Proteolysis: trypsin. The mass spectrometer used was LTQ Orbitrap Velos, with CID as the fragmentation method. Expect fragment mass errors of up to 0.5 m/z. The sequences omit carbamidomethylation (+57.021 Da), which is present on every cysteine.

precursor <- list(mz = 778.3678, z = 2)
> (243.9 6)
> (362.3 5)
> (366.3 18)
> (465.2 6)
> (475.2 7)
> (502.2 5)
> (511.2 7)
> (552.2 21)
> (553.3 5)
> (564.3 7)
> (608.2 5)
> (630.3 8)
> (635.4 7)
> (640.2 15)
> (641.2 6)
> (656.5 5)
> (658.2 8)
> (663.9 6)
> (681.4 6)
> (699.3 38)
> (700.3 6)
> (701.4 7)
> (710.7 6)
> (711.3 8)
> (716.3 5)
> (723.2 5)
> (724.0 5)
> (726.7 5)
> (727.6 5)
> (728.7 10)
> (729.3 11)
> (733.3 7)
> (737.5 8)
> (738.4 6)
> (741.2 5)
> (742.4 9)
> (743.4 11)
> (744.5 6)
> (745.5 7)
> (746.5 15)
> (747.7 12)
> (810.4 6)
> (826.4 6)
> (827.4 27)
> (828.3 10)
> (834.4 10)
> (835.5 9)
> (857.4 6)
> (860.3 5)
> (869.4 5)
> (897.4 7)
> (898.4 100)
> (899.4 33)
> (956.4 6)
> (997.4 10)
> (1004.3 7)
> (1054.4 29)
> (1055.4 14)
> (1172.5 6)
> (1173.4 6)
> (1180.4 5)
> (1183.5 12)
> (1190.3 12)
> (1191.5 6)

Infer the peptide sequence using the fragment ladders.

The neutral mass is 1554.721 Da for the 2+ precursor at m/z 778.3678.

Starting from water plus a proton (19.018), the y series reads from the C-terminus:
y? 366.3: +347.3 = a gap that this step does not resolve
y? 465.2: +98.9 = V
y? 552.2: +87.0 = S
y? 699.3: +147.1 = tentatively F, or M(+15.99)
y? 827.4: +128.1 = K/Q
y? 898.4: +71.0 = A
y? 997.4: +99.0 = V
y? 1054.4: +57.0 = G
y? 1183.5: +129.1 = E
Last y -> MH+ (whole peptide): 372.2 = tentatively W + W

b-ion series, N-terminus onward, starting at 1.007 (a proton):
b2 243.9: +242.9 = a gap consistent with D + K/Q, or E + N, or G + W, or R + S
b4 502.2: +258.3 = tentatively E + E
b? 658.2: +156.0 = a gap consistent with R, or G + V
b? 729.3: +71.1 = A
b? 857.4: +128.1 = K/Q
b? 1004.3: +146.9 = tentatively F, or M(+15.99)
b? 1190.3: +186.0 = a gap consistent with W, or A + D, or E + G, or S + V
From the final b ion to the whole peptide (MH+ minus water): 347.4 = a gap that this step does not resolve

Joining the ladders at b 243.9 and y 1183.5: 129.3 = E

What the steps support is (242.9 Da)EEGVA(K/Q)(146.9 Da)SV(347.3 Da); they leave the rest open.

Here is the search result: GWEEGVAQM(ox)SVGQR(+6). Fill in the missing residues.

242.9 Da is GW, whose residues add up to 243.101.
146.9 Da is M(ox), whose residues add up to 147.035.
347.3 Da is GQR(+6), whose residues add up to 347.201.
Calculated mass 1554.719 Da; observed 1554.721 Da.

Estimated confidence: confident
Fragment matches: {"243.9": "b2", "366.3": "y3", "465.2": "y4", "502.2": "b4", "552.2": "y5", "553.3": "y5+i", "640.2": "b6-18", "641.2": "b6-18+i", "658.2": "b6", "699.3": "y6", "700.3": "y6+i", "711.3": "b7-18", "729.3": "b7", "827.4": "y7", "828.3": "y7+i", "857.4": "b8", "898.4": "y8", "899.4": "y8+i", "997.4": "y9", "1004.3": "b9", "1054.4": "y10", "1055.4": "y10+i", "1172.5": "b11-18", "1183.5": "y11", "1190.3": "b11", "1191.5": "b11+i"}